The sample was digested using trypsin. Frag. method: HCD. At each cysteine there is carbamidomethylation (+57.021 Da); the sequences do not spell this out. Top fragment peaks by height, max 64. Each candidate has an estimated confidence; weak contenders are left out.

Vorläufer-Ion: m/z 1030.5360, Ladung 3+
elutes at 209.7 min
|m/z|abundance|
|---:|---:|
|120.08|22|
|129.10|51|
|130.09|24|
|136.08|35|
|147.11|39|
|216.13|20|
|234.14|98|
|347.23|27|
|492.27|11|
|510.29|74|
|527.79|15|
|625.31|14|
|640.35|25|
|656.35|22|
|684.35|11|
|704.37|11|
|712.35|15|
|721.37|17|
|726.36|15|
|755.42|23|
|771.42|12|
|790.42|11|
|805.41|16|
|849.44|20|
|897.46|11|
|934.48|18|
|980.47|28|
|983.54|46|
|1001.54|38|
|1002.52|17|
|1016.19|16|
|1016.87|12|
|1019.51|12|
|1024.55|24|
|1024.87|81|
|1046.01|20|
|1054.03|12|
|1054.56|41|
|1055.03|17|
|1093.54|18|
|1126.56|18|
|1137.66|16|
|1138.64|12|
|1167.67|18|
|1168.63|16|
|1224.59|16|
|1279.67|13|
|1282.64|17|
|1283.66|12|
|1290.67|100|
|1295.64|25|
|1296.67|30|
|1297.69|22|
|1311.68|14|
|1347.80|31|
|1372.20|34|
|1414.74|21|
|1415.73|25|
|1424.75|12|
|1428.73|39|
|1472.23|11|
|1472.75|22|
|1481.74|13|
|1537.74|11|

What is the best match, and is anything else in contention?
  RTPMGIVLDALEQQEEGINRLTDYISK [99%]

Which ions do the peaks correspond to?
[(129.10, "y1-H2O"), (130.09, "y1-NH3"), (136.08, "immonium Y"), (147.11, "y1"), (216.13, "y2-H2O"), (234.14, "y2"), (347.23, "y3"), (492.27, "b9++"), (510.29, "y4"), (527.79, "b10++"), (625.31, "y5"), (640.35, "y11++"), (656.35, "b6"), (704.37, "b13-NH3++"), (726.36, "y6"), (755.42, "b7"), (897.46, "y15++"), (934.48, "b17++"), (983.54, "b9"), (1024.55, "parent-H2O+++"), (1024.87, "parent-NH3+++"), (1054.03, "y18++"), (1054.56, "b10"), (1167.67, "b11"), (1279.67, "b12-NH3"), (1290.67, "b23++"), (1372.20, "b24++"), (1424.75, "b13"), (1428.73, "b25++"), (1472.23, "b26++")]

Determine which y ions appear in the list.
y1, y2, y3, y4, y5, y6, y11, y15 and y18.

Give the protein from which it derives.
PRA1 family protein 3 (ARL6IP5, O75915), residues 159 to 185.

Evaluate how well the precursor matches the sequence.
The calculated m/z equals 1030.5360; accordingly, the error equals 0.0 ppm.

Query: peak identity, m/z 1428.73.
m/z: 1428.73 | Ion: b25++ | Description: the first 25 residues (RTPMGIVLDALEQQEEGINRLTDYI), charge 2+